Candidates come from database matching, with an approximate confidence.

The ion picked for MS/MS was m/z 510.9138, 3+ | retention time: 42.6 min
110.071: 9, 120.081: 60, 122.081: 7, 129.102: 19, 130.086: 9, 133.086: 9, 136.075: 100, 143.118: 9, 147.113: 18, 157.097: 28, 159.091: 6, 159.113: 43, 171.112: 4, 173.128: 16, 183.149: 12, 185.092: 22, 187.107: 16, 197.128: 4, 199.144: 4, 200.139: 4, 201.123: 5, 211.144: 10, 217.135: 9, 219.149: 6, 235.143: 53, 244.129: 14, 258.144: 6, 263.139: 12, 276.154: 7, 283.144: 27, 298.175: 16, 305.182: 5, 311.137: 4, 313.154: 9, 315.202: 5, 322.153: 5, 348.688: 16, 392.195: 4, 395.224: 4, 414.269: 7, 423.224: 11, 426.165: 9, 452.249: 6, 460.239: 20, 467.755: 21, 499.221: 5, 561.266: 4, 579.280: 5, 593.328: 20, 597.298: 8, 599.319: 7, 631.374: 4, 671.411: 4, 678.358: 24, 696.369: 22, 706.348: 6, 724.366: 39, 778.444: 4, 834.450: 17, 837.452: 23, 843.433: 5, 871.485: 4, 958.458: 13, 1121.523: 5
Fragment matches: y(1) +K (147.113) | y(2) +E (276.154) | y(4) +PS (460.239) | y(5) +H (597.298) | y(6) +V (696.369) | y(6) 2+ (348.688) | y(7) +F (843.433) | y(8) +D (958.458) | y(9) +Y (1121.523) | y(9) 2+ (561.266) | b(2) +YV (263.139) | y(1)-H2O (129.102) | y(1)-NH3 (130.086) | y(2)-H2O (258.144) | y(5)-H2O (579.280) | y(6)-H2O (678.358) | b(3)-H2O (392.195) | a(2) (235.143) | PS-CO internal (157.097) | PS internal (185.092) | FY-CO internal (283.144) | FY internal (311.137) | HPS internal (322.153) | FYD internal (426.165) | immonium H (110.071) | immonium F (120.081) | immonium Y (136.075)
Leading candidate: YVFYDFVHPSEK
Confidence: very high
PTMs: none; Elemental formula: C75H99N15O20; Theoretical neutral mass: 1529.7191 Da; Bond coverage: 9 of 11; Measured neutral mass: 1529.720 Da

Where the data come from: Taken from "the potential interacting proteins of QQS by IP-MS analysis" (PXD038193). The analysed material came from Arabidopsis thaliana. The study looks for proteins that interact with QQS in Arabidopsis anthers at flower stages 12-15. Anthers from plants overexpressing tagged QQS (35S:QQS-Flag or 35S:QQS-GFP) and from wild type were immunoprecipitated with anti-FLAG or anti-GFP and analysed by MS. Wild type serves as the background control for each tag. Experimental condition: material: anthers; time: flower stage 12-15; genotype: QQS overexpression (35S:QQS-Flag); extract: anti-FLAG immunoprecipitation. Proteins were cut into peptides with trypsin. The measurements used LTQ as the mass spectrometer and HCD for fragmentation.